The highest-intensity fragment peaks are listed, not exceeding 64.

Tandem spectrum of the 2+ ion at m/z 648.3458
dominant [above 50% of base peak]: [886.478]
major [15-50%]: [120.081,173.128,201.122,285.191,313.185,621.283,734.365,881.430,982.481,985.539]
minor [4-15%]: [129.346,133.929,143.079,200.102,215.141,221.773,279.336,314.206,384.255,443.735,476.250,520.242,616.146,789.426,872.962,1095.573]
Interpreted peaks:
201.12 b2
173.13 a2
982.48 y8
881.43 y7
734.37 y6
621.28 y5
120.08 immonium F
1095.57 y9
314.21 b3
476.25 internal-FLTN
520.24 y4
Suggested sequence: SLLTFLTND[Carbamidomethyl]SK
Posterior probability: 70%
Not ruled out: something unlisted, probability 30%

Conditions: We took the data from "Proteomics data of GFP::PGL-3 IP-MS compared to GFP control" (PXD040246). In terms of species, the sample is from Caenorhabditis elegans. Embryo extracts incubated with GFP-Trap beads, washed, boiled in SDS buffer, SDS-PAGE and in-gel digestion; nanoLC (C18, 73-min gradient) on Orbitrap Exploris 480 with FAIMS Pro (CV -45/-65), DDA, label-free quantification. Experimental condition: material: embryos; treatment: heat stress (26 °C); extract: GFP-Trap immunoprecipitation. The sample was digested using trypsin. Mass spectrometer: Orbitrap Exploris 480. Fragmentation method: HCD.